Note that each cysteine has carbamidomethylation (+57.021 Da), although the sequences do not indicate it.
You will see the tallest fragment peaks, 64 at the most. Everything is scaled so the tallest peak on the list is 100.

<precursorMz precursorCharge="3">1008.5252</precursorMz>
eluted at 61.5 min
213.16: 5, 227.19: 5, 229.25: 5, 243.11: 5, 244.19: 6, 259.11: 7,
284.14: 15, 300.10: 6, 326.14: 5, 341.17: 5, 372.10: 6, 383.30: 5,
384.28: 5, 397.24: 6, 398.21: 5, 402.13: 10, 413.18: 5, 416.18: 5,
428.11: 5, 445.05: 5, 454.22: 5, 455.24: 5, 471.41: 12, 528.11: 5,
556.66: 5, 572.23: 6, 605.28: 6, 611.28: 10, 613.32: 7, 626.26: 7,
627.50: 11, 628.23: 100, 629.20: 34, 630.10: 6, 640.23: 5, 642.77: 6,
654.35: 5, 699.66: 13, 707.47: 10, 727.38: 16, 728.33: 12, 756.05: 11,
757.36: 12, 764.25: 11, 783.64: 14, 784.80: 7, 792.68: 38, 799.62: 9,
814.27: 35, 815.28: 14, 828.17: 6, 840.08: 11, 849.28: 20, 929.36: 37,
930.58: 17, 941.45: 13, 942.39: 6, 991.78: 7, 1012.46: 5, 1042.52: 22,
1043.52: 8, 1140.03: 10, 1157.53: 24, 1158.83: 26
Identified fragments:
y3 +NIR 402.13
y5 +PE 628.23
y6 +V 727.38
y7 +S 814.27
y8 +D 929.36
y9 +L 1042.52
y10 +D 1157.53
b3 +AVE 300.10
b6 +GNT 572.23
b10 941.45
b15++ 792.68
b16++ +L 849.28
y3-H2O 384.28
y5-NH3 611.28
b5-NH3 454.22
b7-NH3 626.26
b15-H2O++ 783.64
b16-H2O++ 840.08
b22-H2O++ 1140.03
b10++ or b5 471.41
y5 isotope 629.20
y7 isotope 815.28
b10 isotope 942.39
y9 isotope 1043.52
Candidate: AVEGNTALANK(+70.04)SVEELVADLDSVPENIR
Conf.: highly likely, 85%
PTMs: butyrylation on K11
Theoretical neutral mass: 3022.5459 Da
Matched intensity: 60%
Bond coverage: 12 of 27
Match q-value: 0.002
Neutral mass: 3022.554 Da
Stretches of unproven order: A1-E3, G4-T6, A7-N10, K11-E15, V17-A18, P24-E25, N26-R28

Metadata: Material from Bacillus subtilis subsp. subtilis NCIB 3610 = ATCC 6051 = DSM 10 was analysed. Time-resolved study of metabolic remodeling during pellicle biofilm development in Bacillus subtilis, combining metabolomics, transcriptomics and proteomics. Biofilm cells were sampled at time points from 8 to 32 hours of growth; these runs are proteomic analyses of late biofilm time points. The sample: strain: NCIB 3610; material: pellicle biofilm cells; time: 28 h. Proteolytic enzyme: trypsin. Method used for fragmentation: HCD. MS2 resolution: low (0.5 m/z tolerance).